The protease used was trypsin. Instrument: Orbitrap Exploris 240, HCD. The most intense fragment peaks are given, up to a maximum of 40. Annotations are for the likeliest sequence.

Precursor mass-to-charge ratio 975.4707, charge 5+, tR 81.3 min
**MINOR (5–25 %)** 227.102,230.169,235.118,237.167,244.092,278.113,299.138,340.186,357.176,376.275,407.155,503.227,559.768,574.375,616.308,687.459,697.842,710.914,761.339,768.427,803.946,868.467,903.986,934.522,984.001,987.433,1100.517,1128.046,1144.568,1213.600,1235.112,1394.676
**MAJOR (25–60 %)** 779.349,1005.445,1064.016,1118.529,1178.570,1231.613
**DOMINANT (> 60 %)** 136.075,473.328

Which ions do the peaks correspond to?
136.075,imm(Y)
227.102,internal PE
230.169,cleaved tag
235.118,b2
237.167,y2^2+
244.092,internal NE
278.113,internal YN
340.186,internal PEL
357.176,internal NEI
376.275,y1
407.155,internal YNE
473.328,y2
503.227,b8^2+
559.768,b9^2+
574.375,y3
616.308,b10^2+
687.459,y4
697.842,b11^2+
710.914,y8^2+
761.339,b6-H2O
768.427,y9^2+
779.349,b6
803.946,y10^2+
868.467,y11^2+
903.986,y12^2+
934.522,y6
984.001,y13^2+
987.433,b8-H2O
1005.445,b8
1064.016,y14^2+
1100.517,b9-H2O
1118.529,b9
1128.046,y15^2+
1178.570,y16^2+
1213.600,b10-H2O
1231.613,b10
1235.112,y17^2+
1394.676,b11

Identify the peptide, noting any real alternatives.
HPYFYAPELLYYAEQYNEILTQC[Carbamidomethyl]C[Carbamidomethyl]AEADK[TMT6plex]ESC[Carbamidomethyl]LTPK[TMT6plex] - 99%

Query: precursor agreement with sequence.
The mass error is +0.1 ppm, as the calculated m/z is 975.4706.